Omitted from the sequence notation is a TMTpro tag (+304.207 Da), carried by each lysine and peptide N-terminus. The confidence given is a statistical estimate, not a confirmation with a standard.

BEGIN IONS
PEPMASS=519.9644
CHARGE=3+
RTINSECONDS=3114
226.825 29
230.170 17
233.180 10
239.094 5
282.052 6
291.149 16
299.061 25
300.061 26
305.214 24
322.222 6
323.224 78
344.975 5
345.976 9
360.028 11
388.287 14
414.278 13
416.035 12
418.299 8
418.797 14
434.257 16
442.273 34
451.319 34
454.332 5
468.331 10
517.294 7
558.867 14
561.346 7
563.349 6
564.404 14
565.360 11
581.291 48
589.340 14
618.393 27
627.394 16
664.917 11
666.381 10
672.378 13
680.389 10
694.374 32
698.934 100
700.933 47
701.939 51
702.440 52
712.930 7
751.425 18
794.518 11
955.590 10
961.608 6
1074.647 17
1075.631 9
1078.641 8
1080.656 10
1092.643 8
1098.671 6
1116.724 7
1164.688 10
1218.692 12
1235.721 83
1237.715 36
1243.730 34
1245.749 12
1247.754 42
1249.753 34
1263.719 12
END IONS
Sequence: EM(+15.99)IIADNK, good, 90%
Mass error: -1.0 ppm
Share of listed intensity explained: 16%
Backbone bonds with an ion: 7 of 7
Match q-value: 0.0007
Protein match: Pyruvate, phosphate dikinase (ppdK, Q6MNT6)
Taxon: Bdellovibrio bacteriovorus
Peak assignments: y1 451.319 | y2 565.360 | y3 680.389 | y4 751.425 | b1 434.257 | b2 581.291 | b3 694.374 | b2-CH4SO 517.294 | a3 666.381 | tag ion 305.214

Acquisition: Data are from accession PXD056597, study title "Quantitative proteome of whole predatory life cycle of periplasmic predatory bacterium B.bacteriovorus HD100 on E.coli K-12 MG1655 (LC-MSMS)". Source species: Bdellovibrio bacteriovorus HD100. Sample details: strain: HD100 and K-12 MG1655; material: cell pellet; genotype: wild type; medium: Ca/HEPES buffer. The protein sample was treated with trypsin for digestion. Mass spectrometer used: Orbitrap Fusion Lumos.